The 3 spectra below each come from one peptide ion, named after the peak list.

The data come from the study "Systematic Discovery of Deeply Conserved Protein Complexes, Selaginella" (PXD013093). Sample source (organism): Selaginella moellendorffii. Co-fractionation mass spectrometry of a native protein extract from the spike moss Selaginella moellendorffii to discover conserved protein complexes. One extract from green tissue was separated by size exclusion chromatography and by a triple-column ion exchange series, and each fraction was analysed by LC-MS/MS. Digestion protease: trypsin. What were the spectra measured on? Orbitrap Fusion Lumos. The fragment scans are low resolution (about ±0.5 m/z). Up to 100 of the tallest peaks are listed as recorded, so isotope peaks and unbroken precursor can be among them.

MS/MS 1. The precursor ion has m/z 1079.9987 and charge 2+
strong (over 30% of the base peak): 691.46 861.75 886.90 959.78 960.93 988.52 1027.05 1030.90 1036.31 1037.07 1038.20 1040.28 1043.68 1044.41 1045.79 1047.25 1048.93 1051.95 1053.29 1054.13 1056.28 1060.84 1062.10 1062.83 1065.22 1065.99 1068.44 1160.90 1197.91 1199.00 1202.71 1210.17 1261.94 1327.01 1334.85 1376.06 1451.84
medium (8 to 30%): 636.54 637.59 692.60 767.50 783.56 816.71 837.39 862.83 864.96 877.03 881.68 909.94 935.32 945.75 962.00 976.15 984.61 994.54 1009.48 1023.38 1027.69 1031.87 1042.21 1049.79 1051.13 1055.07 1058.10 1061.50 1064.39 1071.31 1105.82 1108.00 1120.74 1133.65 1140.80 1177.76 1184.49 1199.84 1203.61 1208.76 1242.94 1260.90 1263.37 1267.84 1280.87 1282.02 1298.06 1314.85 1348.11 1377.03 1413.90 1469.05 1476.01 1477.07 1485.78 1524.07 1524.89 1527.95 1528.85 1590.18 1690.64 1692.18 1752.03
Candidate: AAVAGVYNSEGGGGWM(+15.99)GGIFDK
Assignment confidence: 99%
Precursor error: +1.8 ppm
Annotation:
y6	636.54
y7	783.56
y16	1690.64
y21^2+	1044.41
b13	1133.65
parent-H2O^2+	1071.31

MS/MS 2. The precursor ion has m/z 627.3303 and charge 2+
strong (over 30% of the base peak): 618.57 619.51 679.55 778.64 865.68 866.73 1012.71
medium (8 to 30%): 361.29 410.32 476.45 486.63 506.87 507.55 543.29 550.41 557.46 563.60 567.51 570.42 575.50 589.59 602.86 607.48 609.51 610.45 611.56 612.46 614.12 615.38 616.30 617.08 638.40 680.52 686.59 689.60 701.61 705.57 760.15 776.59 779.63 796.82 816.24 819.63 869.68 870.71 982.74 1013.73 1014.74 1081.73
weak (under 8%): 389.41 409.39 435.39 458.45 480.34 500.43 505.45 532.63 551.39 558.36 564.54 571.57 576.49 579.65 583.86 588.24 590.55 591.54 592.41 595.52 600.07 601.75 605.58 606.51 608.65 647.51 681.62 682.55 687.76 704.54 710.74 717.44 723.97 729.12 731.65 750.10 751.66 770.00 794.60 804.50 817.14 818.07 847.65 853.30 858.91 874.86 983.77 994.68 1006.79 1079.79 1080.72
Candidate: AGIFSVEDFLR
Assignment confidence: 99%
Precursor error: +0.7 ppm
Annotation:
y3	435.39
y4	550.41
y5	679.55
y6	778.64
y7	865.68
y8	1012.71
y9^2+	563.60
b4	389.41
b5	476.45
b6	575.50
b7	704.54
b8	819.63
b10	1079.79
y7-H2O	847.65
y8-H2O	994.68
b5-H2O	458.45
b6-H2O	557.46
b7-H2O	686.59
parent-H2O^2+	618.57
y4 isotope	551.39
b6-H2O isotope	558.36
y5 isotope	680.52
y6 isotope	779.63
y7 isotope	866.73
y8 isotope	1013.73

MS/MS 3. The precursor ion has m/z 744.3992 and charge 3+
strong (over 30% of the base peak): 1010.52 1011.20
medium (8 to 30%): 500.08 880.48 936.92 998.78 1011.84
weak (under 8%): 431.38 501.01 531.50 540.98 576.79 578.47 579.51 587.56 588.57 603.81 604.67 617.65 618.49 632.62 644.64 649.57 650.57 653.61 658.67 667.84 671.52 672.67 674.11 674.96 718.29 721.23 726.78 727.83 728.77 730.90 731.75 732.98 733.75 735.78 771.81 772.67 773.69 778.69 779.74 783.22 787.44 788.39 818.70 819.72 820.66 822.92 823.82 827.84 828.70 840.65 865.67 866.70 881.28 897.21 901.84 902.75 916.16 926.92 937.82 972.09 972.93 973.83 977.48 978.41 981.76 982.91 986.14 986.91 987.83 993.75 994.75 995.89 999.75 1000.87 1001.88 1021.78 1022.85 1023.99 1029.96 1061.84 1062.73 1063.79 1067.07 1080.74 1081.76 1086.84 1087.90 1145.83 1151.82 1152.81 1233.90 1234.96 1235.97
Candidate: VIFIDTFHLFPETYTFLK
Assignment confidence: 90%
Precursor error: +1.9 ppm
Annotation:
y7	901.84
y8	998.78
y8^2+	500.08
y15^2+	936.92
b9	1086.84
b10	1233.90
b10^2+	617.65
b16^2+	986.91
y5-H2O	653.61
b7-H2O	818.70
b7-H2O isotope	819.72
y7 isotope	902.75
y8 isotope	999.75
b9 isotope	1087.90
b10 isotope	1234.96